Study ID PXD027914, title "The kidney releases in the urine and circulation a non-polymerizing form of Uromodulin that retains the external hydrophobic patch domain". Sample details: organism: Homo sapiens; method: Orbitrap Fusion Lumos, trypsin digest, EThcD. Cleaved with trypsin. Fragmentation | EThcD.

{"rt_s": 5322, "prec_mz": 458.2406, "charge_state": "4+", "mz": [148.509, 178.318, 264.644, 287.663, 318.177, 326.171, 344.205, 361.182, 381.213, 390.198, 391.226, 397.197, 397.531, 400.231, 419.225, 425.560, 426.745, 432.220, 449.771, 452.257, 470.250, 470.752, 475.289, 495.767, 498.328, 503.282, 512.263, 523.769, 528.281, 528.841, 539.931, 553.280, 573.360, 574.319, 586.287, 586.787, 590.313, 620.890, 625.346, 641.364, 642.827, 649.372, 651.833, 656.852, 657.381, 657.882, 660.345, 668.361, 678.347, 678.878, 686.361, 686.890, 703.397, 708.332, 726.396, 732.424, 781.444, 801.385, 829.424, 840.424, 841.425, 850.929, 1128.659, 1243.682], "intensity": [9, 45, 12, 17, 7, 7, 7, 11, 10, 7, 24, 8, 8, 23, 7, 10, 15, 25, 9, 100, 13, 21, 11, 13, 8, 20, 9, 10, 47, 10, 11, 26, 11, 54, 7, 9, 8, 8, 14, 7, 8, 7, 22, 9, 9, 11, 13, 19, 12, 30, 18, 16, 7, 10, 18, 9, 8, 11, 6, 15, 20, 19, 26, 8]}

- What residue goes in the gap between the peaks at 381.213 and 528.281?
  The distance between the peaks is 147.068, which fits the residue mass of phenylalanine (F), 147.068.

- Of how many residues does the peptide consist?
  It contains 15 residues.

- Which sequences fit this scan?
  - VLSVHHWNDTLFSFK, 99%

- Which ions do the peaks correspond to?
  y_4 at 528.281 | c_9++ at 553.280 | b_11++ at 651.833 | z_7 at 841.425 | c_14++ at 850.929 | z_6 at 726.396 | z_5 at 625.346 | c_8++ at 495.767 | c_11++ at 660.345 | y_4++ at 264.644 | z_13++ at 801.385 | y_13+++ at 539.931 | z_11++ at 708.332 | y_3 at 381.213 | z_4 at 512.263 | b_10-H2O++ M+1 at 586.787 | b_10+++ M+1 at 397.531 | b_10+++ at 397.197 | b_11-H2O++ at 642.827 | b_10-H2O++ at 586.287 | y_5 at 641.364

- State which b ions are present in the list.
  b10 and b11.

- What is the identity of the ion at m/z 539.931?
  Ion: y_13+++. m/z: 539.931. Corresponds to the last 13 residues (SVHHWNDTLFSFK), charge 3+.